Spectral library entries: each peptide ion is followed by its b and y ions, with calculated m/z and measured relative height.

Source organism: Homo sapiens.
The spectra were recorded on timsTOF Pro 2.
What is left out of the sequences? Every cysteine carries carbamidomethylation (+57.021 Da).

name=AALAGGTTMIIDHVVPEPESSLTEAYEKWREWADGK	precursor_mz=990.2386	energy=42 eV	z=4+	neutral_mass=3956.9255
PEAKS
256.166,48 = b3
327.203,100 = b4
384.224,47 = b5
542.293,28 = b7
643.341,21 = b8
676.356,10 = b14(2+)
769.873,92 = y12(2+)
834.394,38 = y13(2+)
1028.492,40 = y17(2+)
1115.577,28 = b12
1141.540,53 = y19(2+)
1254.588,12 = y21(2+)
1422.185,12 = y24(2+)
1467.702,23 = y11

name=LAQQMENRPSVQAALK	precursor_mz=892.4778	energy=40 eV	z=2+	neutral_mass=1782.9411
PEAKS
260.197,100 = y2
313.187,33 = b3
331.234,27 = y3
402.271,12 = y4
441.246,25 = b4
530.330,47 = y5
572.286,73 = b5
629.398,14 = y6
701.329,68 = b6
716.430,14 = y7
813.483,44 = y8
971.473,16 = b8
1083.627,14 = y10
1212.670,80 = y11
1254.626,70 = b11
1343.710,36 = y12
1382.685,37 = b12
1453.722,12 = b13
1524.759,27 = b14
1637.843,35 = b15

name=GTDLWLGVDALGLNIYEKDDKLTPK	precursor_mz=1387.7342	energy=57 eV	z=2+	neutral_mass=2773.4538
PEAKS
274.103,19 = b3
345.213,81 = y3
387.187,40 = b4
458.297,75 = y4
586.392,54 = y5
686.351,58 = b6
701.419,21 = y6
842.441,63 = b8
957.468,100 = b9
1028.505,48 = b10
1073.584,79 = y9

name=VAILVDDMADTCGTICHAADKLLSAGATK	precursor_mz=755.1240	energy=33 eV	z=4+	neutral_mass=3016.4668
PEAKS
284.197,94 = b3
397.281,74 = b4
444.779,67 = y9(2+)
447.256,27 = y5
496.349,48 = b5
534.288,50 = y6
573.330,14 = y12(2+)
611.376,76 = b6
647.372,94 = y7
721.875,59 = y14(2+)
760.456,14 = y8
828.941,79 = y16(2+)
857.444,25 = b8
857.451,26 = y17(2+)
888.551,12 = y9
928.481,12 = b9
937.467,55 = y18(2+)
987.990,79 = y19(2+)
1045.504,50 = y20(2+)
1074.615,71 = y11
1081.022,46 = y21(2+)
1146.543,71 = y22(2+)
1204.056,100 = y23(2+)
1261.570,64 = y24(2+)
1311.104,27 = y25(2+)
1442.742,30 = y14

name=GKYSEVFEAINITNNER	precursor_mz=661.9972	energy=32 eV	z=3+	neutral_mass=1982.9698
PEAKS
186.124,44 = b2
317.151,52 = y5(2+)
418.204,28 = y3
506.243,20 = b9(2+)
532.247,48 = y4
565.262,24 = b5
587.297,17 = y10(2+)
633.295,100 = y5
664.330,24 = b6
676.348,17 = b12(2+)
710.365,24 = y12(2+)
746.379,38 = y6
783.894,44 = b14(2+)
811.398,30 = b7
840.915,15 = b15(2+)
860.422,30 = y7
940.441,27 = b8
973.506,30 = y8
1011.478,24 = b9
1124.562,6 = b10
1173.586,20 = y10
1238.605,18 = b11

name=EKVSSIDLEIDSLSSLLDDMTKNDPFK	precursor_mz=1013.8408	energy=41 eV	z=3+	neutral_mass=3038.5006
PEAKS
357.213,74 = b3
531.277,40 = b5
605.774,32 = y10(2+)
748.399,100 = y6
759.388,11 = b7
872.472,12 = b8
1030.518,40 = b19(2+)
1229.626,24 = b11
1298.639,11 = y23(2+)
1316.658,23 = b12
1323.625,76 = y11
1325.144,26 = b24(2+)
1342.155,13 = y24(2+)
1391.689,51 = y25(2+)

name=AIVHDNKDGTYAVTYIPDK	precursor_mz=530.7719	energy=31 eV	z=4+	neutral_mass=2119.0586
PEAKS
262.140,36 = y2
359.193,63 = y3
472.277,100 = y4
475.738,58 = b9(2+)
536.283,30 = b5
614.316,16 = y11(2+)
635.340,71 = y5
650.326,51 = b6
736.388,29 = y6
778.421,61 = b7
1285.617,16 = b12

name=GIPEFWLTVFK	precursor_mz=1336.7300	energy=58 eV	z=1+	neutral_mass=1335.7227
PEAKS
393.250,23 = y3
494.297,91 = y4
544.277,29 = b5
607.381,79 = y5
730.356,42 = b6
793.461,12 = y6
843.440,20 = b7
940.529,53 = y7
944.488,25 = b8
1043.556,100 = b9
1166.625,49 = y9
1190.625,11 = b10

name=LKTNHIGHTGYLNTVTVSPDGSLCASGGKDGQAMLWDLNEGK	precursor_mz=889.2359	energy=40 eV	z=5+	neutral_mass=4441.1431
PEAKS
333.177,37 = y3
447.220,34 = y4
457.277,10 = b4
553.271,100 = y9(2+)
560.304,60 = y5
594.336,8 = b5
611.820,54 = b11(2+)
668.362,12 = b12(2+)
675.331,58 = y6
681.330,24 = y12(2+)
707.420,21 = b6
725.383,34 = b13(2+)
764.441,46 = b7
775.907,67 = b14(2+)
825.442,42 = b15(2+)
859.912,19 = y16(2+)
861.410,37 = y7
875.965,23 = b16(2+)
903.428,34 = y17(2+)
925.500,32 = b17(2+)
938.947,55 = y18(2+)
969.016,33 = b18(2+)
974.494,57 = y8
1002.548,10 = b9
1018.962,26 = y19(2+)
1075.504,42 = y20(2+)
1103.566,10 = b21(2+)
1105.535,42 = y9
1119.020,18 = y21(2+)
1147.082,52 = b22(2+)
1147.531,31 = y22(2+)
1205.044,80 = y23(2+)
1222.633,34 = b11
1253.570,20 = y24(2+)
1297.087,39 = y25(2+)
1335.717,18 = b12
1346.621,34 = y26(2+)
1362.674,24 = b26(2+)
1391.185,41 = b27(2+)
1397.145,8 = y27(2+)
1419.696,27 = b28(2+)
1476.679,24 = y13

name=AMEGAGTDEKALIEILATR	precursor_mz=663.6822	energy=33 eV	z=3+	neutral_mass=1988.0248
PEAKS
276.167,36 = y2
332.127,9 = b3
347.204,48 = y3
389.149,16 = b4
408.253,17 = y7(2+)
460.186,50 = b5
460.288,34 = y4
495.713,87 = b10(2+)
531.232,22 = b11(2+)
564.361,38 = y10(2+)
573.372,70 = y5
587.774,36 = b12(2+)
618.255,16 = b7
628.882,16 = y11(2+)
702.414,100 = y6
708.837,22 = b14(2+)
733.282,19 = b8
736.920,27 = y13(2+)
765.430,35 = y14(2+)
800.949,28 = y15(2+)
815.499,52 = y7
829.460,38 = y16(2+)
893.981,46 = y17(2+)
928.583,23 = y8
959.501,7 = y18(2+)
999.620,54 = y9
1061.457,7 = b11
1127.715,17 = y10
1174.541,7 = b12
1256.757,19 = y11
1371.784,28 = y12
1416.667,17 = b14
1472.832,26 = y13

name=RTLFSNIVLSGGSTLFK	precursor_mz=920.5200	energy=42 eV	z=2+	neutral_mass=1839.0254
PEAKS
294.181,54 = y2
407.265,58 = y3
595.345,88 = y5
652.366,48 = y6
719.383,100 = b6
832.468,73 = b7
909.504,58 = y9
931.536,27 = b8
1008.572,28 = y10
1044.620,55 = b9
1131.652,34 = b10
1245.695,12 = b12
1332.727,29 = b13
1433.775,25 = b14
1693.927,56 = b16